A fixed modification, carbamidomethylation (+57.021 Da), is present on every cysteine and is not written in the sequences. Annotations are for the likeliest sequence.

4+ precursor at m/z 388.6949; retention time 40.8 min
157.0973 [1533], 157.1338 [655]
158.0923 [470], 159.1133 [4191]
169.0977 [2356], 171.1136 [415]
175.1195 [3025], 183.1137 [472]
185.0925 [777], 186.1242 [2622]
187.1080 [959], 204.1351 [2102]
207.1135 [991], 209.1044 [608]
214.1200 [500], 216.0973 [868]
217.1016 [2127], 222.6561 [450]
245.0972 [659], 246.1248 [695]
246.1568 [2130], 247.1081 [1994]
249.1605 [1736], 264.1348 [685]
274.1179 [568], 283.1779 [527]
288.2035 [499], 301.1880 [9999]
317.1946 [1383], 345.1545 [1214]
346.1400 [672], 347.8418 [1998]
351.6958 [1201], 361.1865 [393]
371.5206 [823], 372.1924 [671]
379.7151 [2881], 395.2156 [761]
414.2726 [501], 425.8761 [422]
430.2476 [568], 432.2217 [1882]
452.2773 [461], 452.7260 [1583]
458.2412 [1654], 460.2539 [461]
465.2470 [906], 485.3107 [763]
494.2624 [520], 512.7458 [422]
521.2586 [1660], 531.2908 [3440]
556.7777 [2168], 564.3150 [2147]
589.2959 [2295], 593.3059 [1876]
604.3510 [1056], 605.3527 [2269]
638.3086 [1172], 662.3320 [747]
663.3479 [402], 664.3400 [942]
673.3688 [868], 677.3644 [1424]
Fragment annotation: 175.1195 [y1 +R], 288.2035 [y2 +L], 222.6561 [y3++ +R], 395.2156 [y6++ +ETD], 452.7260 [y7++ +D], 521.2586 [y8++ +H], 347.8418 [y8+++], 556.7777 [y9++ +A], 371.5206 [y9+++], 638.3086 [y10++ +Y], 425.8761 [y10+++], 158.0923 [y1-NH3], 512.7458 [y8-NH3++], 249.1605 [a2]
Call: YIYAHDETDRLR
Assignment confidence: very high
Theoretical neutral mass: 1550.7478 Da
Share of listed intensity explained: 19%
Measured neutral mass: 1550.750 Da
Stretches of unproven order: Y1-I2, E7-D9

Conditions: Sample organism: Bombyx mori. Conditions of this sample: material: whole animal; time: pupa, day 3 post-pupation; stage: pupa. Digestion of the proteins employed trypsin. Instrument and fragmentation method: Orbitrap Exploris 480, HCD.